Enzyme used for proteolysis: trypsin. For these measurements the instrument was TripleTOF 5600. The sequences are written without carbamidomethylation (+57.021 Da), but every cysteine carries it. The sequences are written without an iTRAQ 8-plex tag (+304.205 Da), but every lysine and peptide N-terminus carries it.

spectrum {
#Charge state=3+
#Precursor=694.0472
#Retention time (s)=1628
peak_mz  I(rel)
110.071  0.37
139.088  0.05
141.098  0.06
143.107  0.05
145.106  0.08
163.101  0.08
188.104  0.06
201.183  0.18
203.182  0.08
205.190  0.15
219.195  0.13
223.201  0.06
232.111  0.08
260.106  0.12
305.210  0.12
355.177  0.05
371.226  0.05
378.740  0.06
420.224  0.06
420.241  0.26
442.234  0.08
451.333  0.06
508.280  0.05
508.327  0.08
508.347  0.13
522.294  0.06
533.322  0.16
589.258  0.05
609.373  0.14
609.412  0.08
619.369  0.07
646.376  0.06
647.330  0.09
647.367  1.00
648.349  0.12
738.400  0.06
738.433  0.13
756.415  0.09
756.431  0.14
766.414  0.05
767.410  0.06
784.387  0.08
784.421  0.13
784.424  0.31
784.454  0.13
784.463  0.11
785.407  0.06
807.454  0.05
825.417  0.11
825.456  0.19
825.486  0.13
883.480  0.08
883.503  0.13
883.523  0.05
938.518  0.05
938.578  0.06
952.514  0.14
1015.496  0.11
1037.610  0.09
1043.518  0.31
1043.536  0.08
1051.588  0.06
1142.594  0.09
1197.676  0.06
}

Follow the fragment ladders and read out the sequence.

The precursor, m/z 694.0472 with charge state 3+, has neutral mass 2079.120 Da.

Reading from the C-terminal end, the y series starts at water plus a proton (19.018):
y2 508.347: +489.329 = possibly G + K(+304.21) (order not shown)
y4 738.433: +230.086 = possibly E + T (order not shown)
y5 825.456: +87.023 = S
y7 1037.610: +212.154 = possibly L/I + V (order not shown)
Step from the last y ion to MH+: 1042.52 = a gap of unknown composition

b series | from N-terminus | start H+ (1.007):
b1 420.241: +419.234 = D with the terminal +304.21
b2 533.322: +113.081 = L/I
b3 647.367: +114.045 = N
b4 784.424: +137.057 = H
b5 883.503: +99.079 = V
b6 1043.518: +160.015 = C(+57.02)
b7 1142.594: +99.076 = V

Given the precursor mass, the b ion at 1142.594 and the y ion at 825.456 break bonds that are 113.08 apart: L/I

Partial sequence: DLNHVCVLS(230.086 Da)(489.329 Da). Read L as L or I.

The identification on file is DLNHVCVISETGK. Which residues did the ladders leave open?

- ET: calculated 230.090, observed 230.086
- GK(+304.21): calculated 489.322, observed 489.329
The whole peptide comes to 2079.124 Da, against 2079.120 measured.

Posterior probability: 99%
Labelled peaks:
* 508.347 = y_2
* 738.433 = y_4
* 825.456 = y_5
* 1037.610 = y_7
* 420.241 = b_1
* 533.322 = b_2
* 647.367 = b_3
* 784.424 = b_4
* 883.503 = b_5
* 1043.518 = b_6
* 1142.594 = b_7
* 807.454 = y_5-18
* 766.414 = b_4-18
* 767.410 = b_4-17
* 619.369 = a_3
* 756.431 = a_4
* 232.111 = VC-28 internal
* 260.106 = VC internal
* 110.071 = imm. H
* 305.210 = cleaved tag